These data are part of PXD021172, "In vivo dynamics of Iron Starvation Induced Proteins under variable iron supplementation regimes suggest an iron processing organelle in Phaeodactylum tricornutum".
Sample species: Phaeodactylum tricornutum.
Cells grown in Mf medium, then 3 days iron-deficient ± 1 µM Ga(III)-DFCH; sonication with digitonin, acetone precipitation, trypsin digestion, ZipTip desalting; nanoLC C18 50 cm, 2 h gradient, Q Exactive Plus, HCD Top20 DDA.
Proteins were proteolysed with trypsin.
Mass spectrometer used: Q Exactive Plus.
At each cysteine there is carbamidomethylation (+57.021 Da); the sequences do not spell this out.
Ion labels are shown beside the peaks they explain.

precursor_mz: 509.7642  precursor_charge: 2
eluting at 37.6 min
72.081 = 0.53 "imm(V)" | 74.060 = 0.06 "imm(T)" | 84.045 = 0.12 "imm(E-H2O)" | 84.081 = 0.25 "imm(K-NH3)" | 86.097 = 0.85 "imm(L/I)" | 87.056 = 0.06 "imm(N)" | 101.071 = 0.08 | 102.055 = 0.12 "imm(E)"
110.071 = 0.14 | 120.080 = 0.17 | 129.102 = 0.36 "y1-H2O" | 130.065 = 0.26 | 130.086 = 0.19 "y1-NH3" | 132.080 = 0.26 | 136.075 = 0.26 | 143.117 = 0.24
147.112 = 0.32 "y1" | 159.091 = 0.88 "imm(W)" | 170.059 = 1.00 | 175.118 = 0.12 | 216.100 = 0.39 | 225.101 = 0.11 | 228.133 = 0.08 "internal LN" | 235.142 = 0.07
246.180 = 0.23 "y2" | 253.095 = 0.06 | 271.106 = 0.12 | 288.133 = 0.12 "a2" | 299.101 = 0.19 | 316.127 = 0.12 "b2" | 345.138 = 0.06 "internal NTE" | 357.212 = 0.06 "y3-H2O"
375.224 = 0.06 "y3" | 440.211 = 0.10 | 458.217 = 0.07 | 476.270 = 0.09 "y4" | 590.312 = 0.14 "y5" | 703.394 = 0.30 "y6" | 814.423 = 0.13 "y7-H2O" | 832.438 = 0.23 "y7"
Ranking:
1. WELNTEVK | confident, 99%
Mods: none
Calculated mass: 1017.5131 Da
Matched intensity: 59%
Backbone bonds with an ion: 7 of 7
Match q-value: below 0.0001
From protein: Transmembrane 9 superfamily member (PTTT1_LOCUS18397, A0A8J9TK26)
Taxon: Phaeodactylum tricornutum
Neutral mass: 1017.514 Da
Order taken from the database: none